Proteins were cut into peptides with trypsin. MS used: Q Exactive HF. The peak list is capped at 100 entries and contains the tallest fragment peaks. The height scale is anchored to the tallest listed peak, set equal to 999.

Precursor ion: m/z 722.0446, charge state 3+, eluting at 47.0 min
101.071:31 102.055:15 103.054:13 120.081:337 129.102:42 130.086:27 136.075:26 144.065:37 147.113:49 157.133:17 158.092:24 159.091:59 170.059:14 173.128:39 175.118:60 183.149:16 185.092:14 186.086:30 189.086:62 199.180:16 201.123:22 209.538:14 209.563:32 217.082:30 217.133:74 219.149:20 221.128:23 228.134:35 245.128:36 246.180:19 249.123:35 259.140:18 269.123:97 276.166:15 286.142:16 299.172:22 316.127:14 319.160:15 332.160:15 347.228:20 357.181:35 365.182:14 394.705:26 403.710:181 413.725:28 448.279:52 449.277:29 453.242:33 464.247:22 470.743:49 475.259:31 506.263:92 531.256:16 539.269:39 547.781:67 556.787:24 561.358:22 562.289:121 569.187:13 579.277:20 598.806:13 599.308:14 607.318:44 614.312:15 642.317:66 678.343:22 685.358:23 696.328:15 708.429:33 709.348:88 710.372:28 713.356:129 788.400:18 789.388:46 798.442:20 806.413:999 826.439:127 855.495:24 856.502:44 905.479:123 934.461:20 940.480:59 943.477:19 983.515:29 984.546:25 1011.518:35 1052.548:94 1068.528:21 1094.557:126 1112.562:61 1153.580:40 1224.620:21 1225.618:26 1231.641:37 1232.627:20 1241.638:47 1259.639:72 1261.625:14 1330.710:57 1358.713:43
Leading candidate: ERDLQALNATFVPFSAQTR
Confidence in the match: secure, 99%
Modified residues: none
Molecular formula: C95H150N28O30
Mass error: +2.2 ppm
Share of listed intensity explained: 71%
Peaks accounted for:
- 806.413: y7
- 120.081: immonium F
- 403.710: y7²⁺
- 713.356: b6
- 826.439: b7
- 1094.557: b10-H2O
- 905.479: y8
- 562.289: y5
- 269.123: b2-NH3
- 1052.548: y9
- 506.263: b9²⁺
- 217.133: int. PF-CO
- 1259.639: b11
- 547.781: b10-H2O²⁺
- 642.317: b5
- 1112.562: b10
- 175.118: y1
- 940.480: b8
- 1330.710: a12
- 470.743: b8²⁺
- 789.388: y7-NH3
- 1358.713: b12
- 1231.641: a11
- 245.128: int. PF
- 1011.518: b9
- 228.134: int. LN
- 249.123: b4-NH3²⁺
- 357.181: b6²⁺
- 453.242: y8²⁺
- 475.259: y4
- 101.071: immonium Q
- 186.086: int. NA
- 413.725: b7²⁺
- 394.705: y7-H2O²⁺
- 556.787: b10²⁺
- 158.092: y1-NH3
- 685.358: a6
- 299.172: int. ALN
- 798.442: a7
- 259.140: y2-NH3
- 788.400: y7-H2O
- 531.256: int. PFSAQ
- 102.055: a1
- 276.166: y2
- 696.328: b6-NH3
- 332.160: int. PFS